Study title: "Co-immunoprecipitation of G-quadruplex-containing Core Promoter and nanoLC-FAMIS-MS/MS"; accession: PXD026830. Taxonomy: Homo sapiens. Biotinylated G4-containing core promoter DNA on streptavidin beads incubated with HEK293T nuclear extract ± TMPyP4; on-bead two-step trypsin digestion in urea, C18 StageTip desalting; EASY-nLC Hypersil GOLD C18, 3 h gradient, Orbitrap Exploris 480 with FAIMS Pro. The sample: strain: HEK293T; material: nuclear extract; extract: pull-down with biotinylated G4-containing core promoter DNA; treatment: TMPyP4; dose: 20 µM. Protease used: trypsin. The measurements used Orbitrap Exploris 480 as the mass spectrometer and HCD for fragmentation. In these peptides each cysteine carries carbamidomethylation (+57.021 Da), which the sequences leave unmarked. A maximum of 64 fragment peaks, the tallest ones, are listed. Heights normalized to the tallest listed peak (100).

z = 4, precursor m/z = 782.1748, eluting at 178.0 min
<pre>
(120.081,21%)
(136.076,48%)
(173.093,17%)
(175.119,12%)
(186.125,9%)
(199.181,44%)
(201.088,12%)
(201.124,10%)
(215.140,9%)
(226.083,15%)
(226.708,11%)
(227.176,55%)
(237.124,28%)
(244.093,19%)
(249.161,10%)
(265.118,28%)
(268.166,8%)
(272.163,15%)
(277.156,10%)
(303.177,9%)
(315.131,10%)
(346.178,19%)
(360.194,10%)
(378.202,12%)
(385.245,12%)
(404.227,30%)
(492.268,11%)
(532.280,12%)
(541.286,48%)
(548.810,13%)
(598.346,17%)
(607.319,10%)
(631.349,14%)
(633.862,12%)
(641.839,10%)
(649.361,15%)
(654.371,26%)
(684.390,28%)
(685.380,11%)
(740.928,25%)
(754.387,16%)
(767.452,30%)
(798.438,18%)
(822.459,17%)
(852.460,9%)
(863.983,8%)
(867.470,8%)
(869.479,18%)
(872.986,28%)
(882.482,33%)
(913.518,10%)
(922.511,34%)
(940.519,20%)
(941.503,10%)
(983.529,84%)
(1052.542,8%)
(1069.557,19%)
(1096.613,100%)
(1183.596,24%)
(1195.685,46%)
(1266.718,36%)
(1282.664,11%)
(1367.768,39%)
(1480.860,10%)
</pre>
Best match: LLLGTGNEAAENVVTYLTAVLTDLLHTQR
Assignment confidence: 0.99
Mods: none
Elemental formula: C138H229N37O45
Calculated monoisotopic mass: 3124.6768 Da
Error: -2.2 ppm
Intensity explained: 86%
Cleavages seen: 22 of 28
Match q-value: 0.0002
Protein's organism: Homo sapiens
Order not fixed by the main ion series: L3-E8
Fragment matches:
175.119  y1
303.177  y2
404.227  y3
541.286  y4
654.371  y5
767.452  y6
882.482  y7
983.529  y8
492.268  y8++
1096.613  y9
548.810  y9++
1195.685  y10
598.346  y10++
1266.718  y11
633.862  y11++
1367.768  y12
684.390  y12++
1480.860  y13
740.928  y13++
822.459  y14++
872.986  y15++
922.511  y16++
227.176  b2
798.438  b8
869.479  b9
940.519  b10
1069.557  b11
1183.596  b12
1282.664  b13
863.983  y15-H2O++
913.518  y16-H2O++
199.181  a2
173.093  TA internal
201.088  EA internal
201.124  VT internal
215.140  LT internal
226.083  NE-H2O internal
237.124  TY-CO internal
244.093  NE internal
249.161  YL-CO internal
265.118  TY internal
272.163  LGT internal
277.156  YL internal
315.131  NEA internal
360.194  TYL-H2O internal
378.202  TYL internal
385.245  LLGT internal
136.076  Imm-Y